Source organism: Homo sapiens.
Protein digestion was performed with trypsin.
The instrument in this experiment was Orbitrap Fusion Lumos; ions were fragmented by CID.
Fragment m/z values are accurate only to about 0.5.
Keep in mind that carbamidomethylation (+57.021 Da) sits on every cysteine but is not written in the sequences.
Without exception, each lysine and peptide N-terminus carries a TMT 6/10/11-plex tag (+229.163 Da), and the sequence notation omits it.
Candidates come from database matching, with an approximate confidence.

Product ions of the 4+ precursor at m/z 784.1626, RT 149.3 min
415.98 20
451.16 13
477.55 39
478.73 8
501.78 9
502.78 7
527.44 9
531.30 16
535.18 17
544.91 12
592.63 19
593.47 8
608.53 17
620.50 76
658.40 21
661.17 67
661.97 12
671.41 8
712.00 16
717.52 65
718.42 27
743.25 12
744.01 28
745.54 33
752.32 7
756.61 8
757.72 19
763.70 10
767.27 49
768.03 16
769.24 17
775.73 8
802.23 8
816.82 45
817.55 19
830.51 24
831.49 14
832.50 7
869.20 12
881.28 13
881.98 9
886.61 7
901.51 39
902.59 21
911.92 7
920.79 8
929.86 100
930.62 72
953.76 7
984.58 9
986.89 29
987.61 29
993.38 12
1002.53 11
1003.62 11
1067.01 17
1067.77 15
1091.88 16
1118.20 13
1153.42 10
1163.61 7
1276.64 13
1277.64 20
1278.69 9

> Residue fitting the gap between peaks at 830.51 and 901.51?
Measured gap 71.00 versus residue mass 71.04: a match to alanine (A).

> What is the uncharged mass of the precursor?
Take the m/z, subtract 1.00728, multiply what remains by 4, and you get 3132.621 Da.

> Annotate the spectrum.
y4++ 477.55
b3 531.30
y5++ 535.18
y10+++ 544.91
y6++ 592.63
y12+++ 620.50
y13+++ 658.40
y7++ 661.17
b4 or y8++ 717.52
y15+++ 745.54
b11++ 752.32
y9++ 767.27
y10++ 816.82
b5 830.51
b5 isotope 831.49
y11++ 881.28
b6 901.51
b6 isotope 902.59
y12++ 929.86
y4 953.76
b7-H2O 984.58
y13++ 986.89
b7 1002.53
y14++ 1067.01
b9 1276.64

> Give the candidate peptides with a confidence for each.
DADWLATCNPEVVLHDDGYKK, confident, 99%

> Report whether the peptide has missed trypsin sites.
Missed after K20; count 1.

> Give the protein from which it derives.
Chromodomain-helicase-DNA-binding protein 6 (CHD6, Q8TD26), residues 1200 to 1220.

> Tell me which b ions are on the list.
b3, b5, b6, b7, b9 and b11.